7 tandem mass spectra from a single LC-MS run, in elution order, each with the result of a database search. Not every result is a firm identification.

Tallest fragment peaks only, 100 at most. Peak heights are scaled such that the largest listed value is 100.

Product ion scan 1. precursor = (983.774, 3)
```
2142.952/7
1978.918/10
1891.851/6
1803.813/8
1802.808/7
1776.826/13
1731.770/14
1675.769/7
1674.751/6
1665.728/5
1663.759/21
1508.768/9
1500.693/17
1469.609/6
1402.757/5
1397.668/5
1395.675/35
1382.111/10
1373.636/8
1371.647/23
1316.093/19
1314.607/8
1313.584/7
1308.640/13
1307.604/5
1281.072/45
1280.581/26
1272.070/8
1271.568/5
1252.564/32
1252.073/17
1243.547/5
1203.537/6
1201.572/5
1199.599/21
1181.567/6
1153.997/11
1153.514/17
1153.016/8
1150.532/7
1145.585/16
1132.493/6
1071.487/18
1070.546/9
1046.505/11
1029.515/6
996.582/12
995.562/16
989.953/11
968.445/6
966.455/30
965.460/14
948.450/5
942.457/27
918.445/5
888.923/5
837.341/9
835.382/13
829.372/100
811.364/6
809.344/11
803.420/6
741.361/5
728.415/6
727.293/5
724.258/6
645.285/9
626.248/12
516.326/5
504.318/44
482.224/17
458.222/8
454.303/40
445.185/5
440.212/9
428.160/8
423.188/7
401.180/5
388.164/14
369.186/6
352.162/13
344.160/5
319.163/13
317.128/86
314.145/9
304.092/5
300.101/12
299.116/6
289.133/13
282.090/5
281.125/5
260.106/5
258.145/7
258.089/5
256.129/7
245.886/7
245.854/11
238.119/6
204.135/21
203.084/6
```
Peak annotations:
y2 +GK: 204.135
y3 +D: 319.163
y4 +Y: 482.224
y5 +Y: 645.285
y7 +PS: 829.372
y8 +L: 942.457
y9 +K: 1070.546
y10 +E: 1199.599
y11 +D: 1314.607
y12 +G: 1371.647
y13 +E: 1500.693
y14 +Y: 1663.759
y15 +L: 1776.826
y15++: 888.923
y16 +D: 1891.851
y17 +S: 1978.918
y17++: 989.953
y18++ +Y: 1071.487
y19++ +Y: 1153.016
y20++ +T: 1203.537
y21++ +P: 1252.073
y22++ +G: 1280.581
y23++ +A: 1316.093
b3 +NAM: 317.128
b4 +A: 388.164
b5 +G: 445.185
y5-H2O++: 314.145
y7-H2O: 811.364
y10-H2O: 1181.567
y21-NH3++: 1243.547
y22-H2O++: 1271.568
y22-NH3++: 1272.070
y23-NH3++: 1307.604
b3-H2O: 299.116
b3-NH3: 300.101
b5-NH3: 428.160
b7-NH3: 626.248
a3: 289.133
int. AM: 203.084
int. GPT-H2O: 238.119
int. GPT: 256.129
int. EK: 258.145
int. MAG: 260.106
int. PTYYSD: 727.293
y19++ 13C: 1153.514
y22++ 13C: 1281.072
First choice: NAMAGPTYYSDLYEGDEKLPSYYDGK selected as M+2
Confidence: very high, 99%

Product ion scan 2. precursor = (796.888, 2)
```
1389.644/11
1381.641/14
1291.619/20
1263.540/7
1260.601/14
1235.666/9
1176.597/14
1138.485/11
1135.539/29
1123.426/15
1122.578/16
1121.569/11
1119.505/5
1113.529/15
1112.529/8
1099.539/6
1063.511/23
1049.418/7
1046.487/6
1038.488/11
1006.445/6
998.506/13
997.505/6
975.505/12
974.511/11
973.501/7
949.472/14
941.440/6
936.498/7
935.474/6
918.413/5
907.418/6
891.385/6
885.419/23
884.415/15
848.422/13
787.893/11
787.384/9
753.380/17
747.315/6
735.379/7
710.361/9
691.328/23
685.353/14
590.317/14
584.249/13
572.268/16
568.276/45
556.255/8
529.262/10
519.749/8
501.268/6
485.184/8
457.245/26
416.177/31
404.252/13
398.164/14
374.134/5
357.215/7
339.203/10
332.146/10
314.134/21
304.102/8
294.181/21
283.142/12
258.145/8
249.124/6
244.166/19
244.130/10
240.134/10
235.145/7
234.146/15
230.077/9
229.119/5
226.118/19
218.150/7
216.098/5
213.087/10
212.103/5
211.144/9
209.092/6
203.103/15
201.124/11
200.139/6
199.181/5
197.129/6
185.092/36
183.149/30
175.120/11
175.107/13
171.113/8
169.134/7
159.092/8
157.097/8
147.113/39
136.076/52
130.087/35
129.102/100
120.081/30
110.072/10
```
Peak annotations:
y1 +K: 147.113
y2 +F: 294.181
y3 +Y: 457.245
y4 +D: 572.268
y5 +I: 685.353
y6 +Y: 848.422
y7 +T: 949.472
y8 +N: 1063.511
y9 +L: 1176.597
y10 +D: 1291.619
y11++ +K: 710.361
b4: 416.177
b5 +L: 529.262
b8 +NTY: 907.418
b10 +ID: 1135.539
y1-H2O: 129.102
y1-NH3: 130.087
y8-NH3: 1046.487
b3-H2O: 283.142
b4-H2O: 398.164
a5: 501.268
precursor-H2O++: 787.384
int. KDL: 357.215
imm(F): 120.081
imm(Y): 136.076
precursor-H2O++ 13C: 787.893
First choice: GDKDLNTYIDYFK selected as M+1
Confidence: very high, 99%

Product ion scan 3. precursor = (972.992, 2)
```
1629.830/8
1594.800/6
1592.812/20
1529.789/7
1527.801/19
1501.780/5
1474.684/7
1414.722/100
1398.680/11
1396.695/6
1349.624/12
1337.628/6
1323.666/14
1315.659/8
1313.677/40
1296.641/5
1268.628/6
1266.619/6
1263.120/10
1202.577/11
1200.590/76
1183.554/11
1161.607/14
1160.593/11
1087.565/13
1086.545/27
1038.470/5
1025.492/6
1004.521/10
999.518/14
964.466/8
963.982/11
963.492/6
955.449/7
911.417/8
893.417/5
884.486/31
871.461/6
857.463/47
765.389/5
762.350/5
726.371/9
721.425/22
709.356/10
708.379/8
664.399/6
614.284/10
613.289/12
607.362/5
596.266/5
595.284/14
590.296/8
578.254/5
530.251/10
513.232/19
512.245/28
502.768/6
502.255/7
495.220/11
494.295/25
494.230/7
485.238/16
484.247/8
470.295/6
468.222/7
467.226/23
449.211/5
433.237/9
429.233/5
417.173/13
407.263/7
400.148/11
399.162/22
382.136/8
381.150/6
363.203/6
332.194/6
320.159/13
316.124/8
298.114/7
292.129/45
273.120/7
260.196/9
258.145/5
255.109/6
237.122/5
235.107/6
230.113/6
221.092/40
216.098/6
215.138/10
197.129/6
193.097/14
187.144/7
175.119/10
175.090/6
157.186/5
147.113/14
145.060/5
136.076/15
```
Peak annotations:
y1 +K: 147.113
y2 +I: 260.196
y3 +F: 407.263
y4 +S: 494.295
y6 +GI: 664.399
y7 +G: 721.425
y8 +Y: 884.486
y9 +D: 999.518
y10 +S: 1086.545
y11 +N: 1200.590
y12 +I: 1313.677
y13 +T: 1414.722
y14 +I: 1527.801
b2 +GS: 145.060
b4 +GN: 316.124
b5 +T: 417.173
b6 +I: 530.251
y11-NH3: 1183.554
y12-NH3: 1296.641
y13-H2O: 1396.695
b4-H2O: 298.114
b5-H2O: 399.162
b5-NH3: 400.148
b6-H2O: 512.245
b6-NH3: 513.232
b7-H2O: 613.289
b7-NH3: 614.284
b8-H2O: 726.371
precursor-H2O++: 963.492
precursor-NH3++: 963.982
int. TI-CO: 187.144
int. YG-CO: 193.097
int. TI-H2O: 197.129
int. TI: 215.138
int. NT: 216.098
int. YG: 221.092
int. SF: 235.107
int. GNT-H2O: 255.109
int. GIS: 258.145
int. GNT: 273.120
imm(Y): 136.076
First choice: GSGNTITINSDYGGISFIK selected as M+1
Confidence: very high, 99%

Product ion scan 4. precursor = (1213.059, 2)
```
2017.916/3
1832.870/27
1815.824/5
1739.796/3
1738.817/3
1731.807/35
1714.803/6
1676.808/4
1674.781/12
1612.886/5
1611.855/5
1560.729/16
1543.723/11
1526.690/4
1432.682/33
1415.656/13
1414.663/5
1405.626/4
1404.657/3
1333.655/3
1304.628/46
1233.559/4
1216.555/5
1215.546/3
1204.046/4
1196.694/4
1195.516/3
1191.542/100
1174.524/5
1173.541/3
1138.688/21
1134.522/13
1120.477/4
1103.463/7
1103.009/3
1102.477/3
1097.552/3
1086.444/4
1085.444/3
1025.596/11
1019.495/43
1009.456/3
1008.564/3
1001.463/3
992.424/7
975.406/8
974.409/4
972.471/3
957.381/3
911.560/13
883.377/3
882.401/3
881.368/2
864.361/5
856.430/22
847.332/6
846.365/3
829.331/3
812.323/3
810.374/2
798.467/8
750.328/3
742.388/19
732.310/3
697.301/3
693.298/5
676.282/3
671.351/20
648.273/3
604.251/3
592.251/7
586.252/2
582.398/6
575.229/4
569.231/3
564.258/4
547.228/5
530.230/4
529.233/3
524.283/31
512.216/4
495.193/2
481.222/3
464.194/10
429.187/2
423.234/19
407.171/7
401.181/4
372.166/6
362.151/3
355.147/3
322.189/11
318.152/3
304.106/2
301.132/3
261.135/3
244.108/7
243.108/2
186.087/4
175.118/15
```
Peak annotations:
y1 +R: 175.118
y2 +F: 322.189
y3 +T: 423.234
y4 +T: 524.283
y5 +F: 671.351
y6 +A: 742.388
y7 +N: 856.430
y8 +Y: 1019.495
y9 +D: 1134.522
y10 +G: 1191.542
y11 +I: 1304.628
y12 +Q: 1432.682
y13 +Q: 1560.729
y14 +N: 1674.781
y15 +G: 1731.807
y16 +T: 1832.870
y18 +GQ: 2017.916
b3 +YGW: 407.171
b4 +G: 464.194
b5 +Q: 592.251
b6 +T: 693.298
b7 +G: 750.328
b8 +N: 864.361
b9 +Q: 992.424
b10 +Q: 1120.477
b11 +I: 1233.559
b13 +GD: 1405.626
y10-H2O: 1173.541
y10-NH3: 1174.524
y12-H2O: 1414.663
y12-NH3: 1415.656
y13-NH3: 1543.723
y15-NH3: 1714.803
y16-NH3: 1815.824
b5-NH3: 575.229
b7-H2O: 732.310
b8-NH3: 847.332
b9-H2O: 974.409
b9-NH3: 975.406
b10-H2O: 1102.477
b10-NH3: 1103.463
b11-H2O: 1215.546
a5: 564.258
precursor-NH3++: 1204.046
int. GQ: 186.087
int. NQ: 243.108
int. GW: 244.108
int. GWG: 301.132
int. WGQ: 372.166
int. GWGQ: 429.187
b11-H2O 13C: 1216.555
First choice: YGWGQTGNQQIGDYNAFTTFR selected as M+1
Confidence: very high, 99%

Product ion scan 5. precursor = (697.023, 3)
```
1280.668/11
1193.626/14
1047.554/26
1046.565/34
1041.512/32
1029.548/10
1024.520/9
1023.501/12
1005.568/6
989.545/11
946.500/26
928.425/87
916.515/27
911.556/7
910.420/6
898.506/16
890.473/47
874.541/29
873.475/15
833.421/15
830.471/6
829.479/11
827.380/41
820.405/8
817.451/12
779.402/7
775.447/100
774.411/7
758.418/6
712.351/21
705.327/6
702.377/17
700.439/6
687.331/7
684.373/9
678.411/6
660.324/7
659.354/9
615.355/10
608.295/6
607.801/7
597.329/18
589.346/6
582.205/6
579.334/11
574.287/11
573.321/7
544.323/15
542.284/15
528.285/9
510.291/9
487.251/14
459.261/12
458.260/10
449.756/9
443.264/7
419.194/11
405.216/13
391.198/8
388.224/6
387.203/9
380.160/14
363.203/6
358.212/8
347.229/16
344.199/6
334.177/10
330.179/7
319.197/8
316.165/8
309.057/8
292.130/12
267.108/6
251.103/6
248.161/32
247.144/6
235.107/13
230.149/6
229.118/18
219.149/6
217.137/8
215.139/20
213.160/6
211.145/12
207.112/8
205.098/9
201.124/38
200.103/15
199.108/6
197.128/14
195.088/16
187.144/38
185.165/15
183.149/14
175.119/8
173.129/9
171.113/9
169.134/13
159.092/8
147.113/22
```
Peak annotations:
y1 +K: 147.113
y2 +T: 248.161
y3 +V: 347.229
y4 +Y: 510.291
y5 +S: 597.329
y6 +D: 712.351
y7 +D: 827.380
y8 +T: 928.425
y9 +L: 1041.512
b2 +TL: 215.139
b6: 700.439
b7 +E: 829.479
b8 +S: 916.515
b9 +M: 1047.554
y2-H2O: 230.149
y8-H2O: 910.420
y9-H2O: 1023.501
b2-H2O: 197.128
b8-H2O: 898.506
b8-H2O++: 449.756
b9-H2O: 1029.548
a2: 187.144
int. PLF: 358.212
int. PLFES: 574.287
int. PLFESM: 705.327
First choice: TLKPLFESMLTDDSYVTK selected as M+1
Confidence: very high, 99%

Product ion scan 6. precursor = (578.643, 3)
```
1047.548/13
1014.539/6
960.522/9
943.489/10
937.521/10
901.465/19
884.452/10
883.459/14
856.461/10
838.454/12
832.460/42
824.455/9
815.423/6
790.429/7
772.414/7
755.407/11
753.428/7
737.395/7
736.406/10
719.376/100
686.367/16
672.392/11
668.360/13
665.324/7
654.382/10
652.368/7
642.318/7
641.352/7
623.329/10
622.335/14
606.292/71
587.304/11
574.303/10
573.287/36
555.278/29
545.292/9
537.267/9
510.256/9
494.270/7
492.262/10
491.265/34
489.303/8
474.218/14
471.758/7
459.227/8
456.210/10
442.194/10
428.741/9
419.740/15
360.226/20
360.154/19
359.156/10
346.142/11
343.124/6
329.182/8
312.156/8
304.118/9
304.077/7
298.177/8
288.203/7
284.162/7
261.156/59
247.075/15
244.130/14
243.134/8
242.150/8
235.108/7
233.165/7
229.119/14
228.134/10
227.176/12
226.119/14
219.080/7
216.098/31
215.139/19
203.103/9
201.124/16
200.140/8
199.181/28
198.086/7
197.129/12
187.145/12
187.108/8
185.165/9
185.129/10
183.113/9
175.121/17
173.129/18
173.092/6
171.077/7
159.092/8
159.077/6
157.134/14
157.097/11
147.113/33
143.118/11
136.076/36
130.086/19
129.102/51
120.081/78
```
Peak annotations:
y1 +K: 147.113
y2 +N: 261.156
y3 +V: 360.226
y4 +M: 491.265
y5 +D: 606.292
y6 +I: 719.376
y7 +I: 832.460
y8 +Q: 960.522
y9 +S: 1047.548
b2 +VG: 157.097
b3 +S: 244.130
b4 +D: 359.156
b6 +TL: 573.287
b7 +L: 686.367
b9 +SQ: 901.465
b10 +I: 1014.539
y1-NH3: 130.086
y8-NH3: 943.489
y8-H2O++: 471.758
b3-H2O: 226.119
b5-H2O: 442.194
b6-H2O: 555.278
b7-H2O: 668.360
b9-H2O: 883.459
a2: 129.102
a6: 545.292
int. LS-CO: 173.129
int. LS-H2O: 183.113
int. TL-CO: 187.145
int. TL-H2O: 197.129
int. SQ-H2O: 198.086
int. LL-CO: 199.181
int. LS: 201.124
int. TL: 215.139
int. SQ: 216.098
int. DM-CO: 219.080
int. LL: 227.176
int. ID: 229.119
int. QI: 242.150
int. DM: 247.075
int. LSQ: 329.182
int. DMV: 346.142
int. IDMV: 459.227
First choice: VGSDTLLSQIIDMVNK selected as M+1
Confidence: very high, 99%

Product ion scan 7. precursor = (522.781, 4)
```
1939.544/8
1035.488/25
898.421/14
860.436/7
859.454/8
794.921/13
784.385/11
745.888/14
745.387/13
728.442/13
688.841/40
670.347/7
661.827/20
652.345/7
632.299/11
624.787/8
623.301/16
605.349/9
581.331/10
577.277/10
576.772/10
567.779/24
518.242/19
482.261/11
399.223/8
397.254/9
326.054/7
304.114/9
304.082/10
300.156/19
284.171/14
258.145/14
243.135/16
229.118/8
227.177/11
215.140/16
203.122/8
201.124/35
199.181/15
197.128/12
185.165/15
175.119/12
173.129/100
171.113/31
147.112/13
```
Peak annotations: no ion series assigned
First choice: no reliable match

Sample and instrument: The sample comes from Maribacter sp. MAR_2009_72. Experimental condition: strain: MAR_2009_72 (DSM 29384); material: cells; medium: HaHa_100V with 0.3 g/L casamino acids; treatment: galactose; dose: 2 g/L; time: harvest at OD600 0.25. Peptides were generated by digestion with trypsin. MS instrument: Q Exactive HF | fragmentation: HCD.